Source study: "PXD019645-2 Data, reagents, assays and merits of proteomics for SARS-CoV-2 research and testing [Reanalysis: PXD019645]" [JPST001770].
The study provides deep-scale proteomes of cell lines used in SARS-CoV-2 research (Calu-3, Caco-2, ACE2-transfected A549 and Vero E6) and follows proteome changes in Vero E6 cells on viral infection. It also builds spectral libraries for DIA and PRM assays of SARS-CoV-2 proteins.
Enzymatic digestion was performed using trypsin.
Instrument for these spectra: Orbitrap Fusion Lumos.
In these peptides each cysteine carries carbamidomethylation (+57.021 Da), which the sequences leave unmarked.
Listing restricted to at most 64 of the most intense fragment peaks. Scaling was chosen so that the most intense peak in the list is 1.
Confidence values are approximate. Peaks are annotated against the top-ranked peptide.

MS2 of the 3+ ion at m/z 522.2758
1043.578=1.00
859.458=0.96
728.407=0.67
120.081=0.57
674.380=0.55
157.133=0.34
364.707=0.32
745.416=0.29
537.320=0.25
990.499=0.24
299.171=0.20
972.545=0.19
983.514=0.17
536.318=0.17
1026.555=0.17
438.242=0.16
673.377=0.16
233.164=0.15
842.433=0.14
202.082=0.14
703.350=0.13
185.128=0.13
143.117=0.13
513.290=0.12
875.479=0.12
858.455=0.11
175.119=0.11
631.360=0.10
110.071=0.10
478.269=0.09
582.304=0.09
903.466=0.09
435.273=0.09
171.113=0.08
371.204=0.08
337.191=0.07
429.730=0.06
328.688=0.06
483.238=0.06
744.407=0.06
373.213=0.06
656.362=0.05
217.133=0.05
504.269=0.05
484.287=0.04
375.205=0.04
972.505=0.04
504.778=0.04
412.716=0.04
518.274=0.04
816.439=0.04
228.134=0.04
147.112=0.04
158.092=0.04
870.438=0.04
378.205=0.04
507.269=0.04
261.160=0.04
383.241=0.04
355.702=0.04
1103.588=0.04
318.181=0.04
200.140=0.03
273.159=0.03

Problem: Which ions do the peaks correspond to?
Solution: H immonium = 110.071, F immonium = 120.081, y1 = 147.112, a2 = 233.164, b2 = 261.160, y3 = 371.204, y4 = 518.274, y6 = 703.350, y7 = 816.439, y8 = 903.466, y9-H2O = 972.505, y9 = 990.499, y10 = 1103.588

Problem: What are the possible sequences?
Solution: IFSNISSINAFHSK
Certainty: 99%
Runners-up: none close

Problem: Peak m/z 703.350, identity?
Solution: At m/z 703.350: y6, corresponding to the last 6 residues (NAFHSK), charge 1+.

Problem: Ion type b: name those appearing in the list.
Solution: b2.

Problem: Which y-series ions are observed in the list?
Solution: y1, y3, y4, y6, y7, y8, y9 and y10.

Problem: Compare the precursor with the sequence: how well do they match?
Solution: Calc. m/z 522.2755, error +0.7 ppm.